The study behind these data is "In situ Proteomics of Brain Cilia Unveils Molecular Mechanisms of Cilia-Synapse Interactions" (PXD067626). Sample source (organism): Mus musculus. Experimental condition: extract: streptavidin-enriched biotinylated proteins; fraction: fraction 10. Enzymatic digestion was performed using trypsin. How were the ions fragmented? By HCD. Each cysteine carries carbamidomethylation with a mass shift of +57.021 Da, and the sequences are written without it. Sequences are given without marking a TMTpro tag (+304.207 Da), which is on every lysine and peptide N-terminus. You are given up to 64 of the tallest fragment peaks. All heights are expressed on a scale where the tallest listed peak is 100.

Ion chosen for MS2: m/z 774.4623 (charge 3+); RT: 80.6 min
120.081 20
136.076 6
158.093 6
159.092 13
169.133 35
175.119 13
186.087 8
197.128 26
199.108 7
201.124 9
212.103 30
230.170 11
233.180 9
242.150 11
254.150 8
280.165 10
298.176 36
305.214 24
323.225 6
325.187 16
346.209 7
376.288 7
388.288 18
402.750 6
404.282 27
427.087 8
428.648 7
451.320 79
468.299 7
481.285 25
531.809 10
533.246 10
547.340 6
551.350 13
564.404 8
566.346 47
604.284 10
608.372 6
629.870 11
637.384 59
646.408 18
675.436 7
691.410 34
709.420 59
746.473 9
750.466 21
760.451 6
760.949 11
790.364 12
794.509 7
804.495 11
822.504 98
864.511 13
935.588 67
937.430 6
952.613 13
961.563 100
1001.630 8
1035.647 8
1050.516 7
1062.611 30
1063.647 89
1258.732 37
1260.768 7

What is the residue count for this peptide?
A total of 16 residues.

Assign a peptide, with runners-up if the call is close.
VFGTLLQPVTPNLADK (confidence 0.99)

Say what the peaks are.
120.081	immonium F
169.133	int. PV-CO
197.128	int. PV
199.108	int. TP
201.124	int. VT
212.103	int. PN
242.150	int. LQ
280.165	int. PVT-H2O
298.176	int. PVT
305.214	cleaved tag
325.187	int. QPV
376.288	a1
404.282	b1
451.320	y1
481.285	y6^2
531.809	y7^2
551.350	b2
566.346	y2
608.372	b3
629.870	y9^2
637.384	y3
691.410	b4-H2O
709.420	b4
750.466	y4
794.509	a5
804.495	b5-H2O
822.504	b5
864.511	y5
935.588	b6
961.563	y6
1035.647	a7
1062.611	y7
1063.647	b7
1258.732	y9

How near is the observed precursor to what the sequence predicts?
The theoretical value, m/z 774.4623, yields a relative error of 0.0 ppm.